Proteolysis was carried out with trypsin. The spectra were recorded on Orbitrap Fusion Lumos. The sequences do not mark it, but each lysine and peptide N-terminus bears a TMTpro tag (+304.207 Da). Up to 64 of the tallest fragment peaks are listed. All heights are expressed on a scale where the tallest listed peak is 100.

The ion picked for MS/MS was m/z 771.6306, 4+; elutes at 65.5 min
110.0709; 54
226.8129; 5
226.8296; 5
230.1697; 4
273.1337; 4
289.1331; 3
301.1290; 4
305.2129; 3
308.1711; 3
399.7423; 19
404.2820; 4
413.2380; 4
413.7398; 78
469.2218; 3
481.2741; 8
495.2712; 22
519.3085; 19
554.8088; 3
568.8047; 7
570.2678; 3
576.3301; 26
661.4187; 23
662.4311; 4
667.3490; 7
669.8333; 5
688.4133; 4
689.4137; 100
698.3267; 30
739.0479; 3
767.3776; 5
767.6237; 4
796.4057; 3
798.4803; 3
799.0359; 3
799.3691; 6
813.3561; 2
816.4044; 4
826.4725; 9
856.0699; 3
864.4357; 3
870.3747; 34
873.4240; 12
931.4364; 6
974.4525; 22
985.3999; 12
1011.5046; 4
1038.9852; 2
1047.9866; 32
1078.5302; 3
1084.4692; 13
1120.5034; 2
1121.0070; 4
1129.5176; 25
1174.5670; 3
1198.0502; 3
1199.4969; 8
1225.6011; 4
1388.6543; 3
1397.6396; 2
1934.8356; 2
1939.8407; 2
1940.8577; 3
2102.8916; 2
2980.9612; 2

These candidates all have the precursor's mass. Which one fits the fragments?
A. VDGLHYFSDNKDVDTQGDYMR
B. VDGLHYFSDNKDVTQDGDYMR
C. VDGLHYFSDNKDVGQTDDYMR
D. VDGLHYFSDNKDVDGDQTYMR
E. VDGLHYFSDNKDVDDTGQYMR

VDGLHYFSDNKDVDGDQTYMR, listed as D.

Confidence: confident
Assignments: b4 (689.4137), b5^2 (413.7398), immonium H (110.0709), y7 (870.3747), y15^2 (1047.9866), y5 (698.3267), b3 (576.3301), y16^2 (1129.5176), a4 (661.4187), y14^2 (974.4525), b6^2 (495.2712), b2 (519.3085), y9 (1084.4692), y12^2 (873.4240), y8 (985.3999), b5 (826.4725), y10 (1199.4969), b12^3 (667.3490), b7^2 (568.8047), y17^3 M+1 (799.3691), b9^2 (669.8333), p-17^4 (767.3776), b1 (404.2820), y11^2 (816.4044), int(HY) (301.1290), y16-17^2 (1121.0070), int(HY-28) (273.1337), p-17^4 M+1 (767.6237), y17^3 (799.0359), y17^2 (1198.0502), a5 (798.4803), y3 (469.2218), int(GLH) (308.1711), whole tag (305.2129), y4 (570.2678), y2-17 (289.1331), y16-18^2 (1120.5034), y15-18^2 (1038.9852), y6 (813.3561)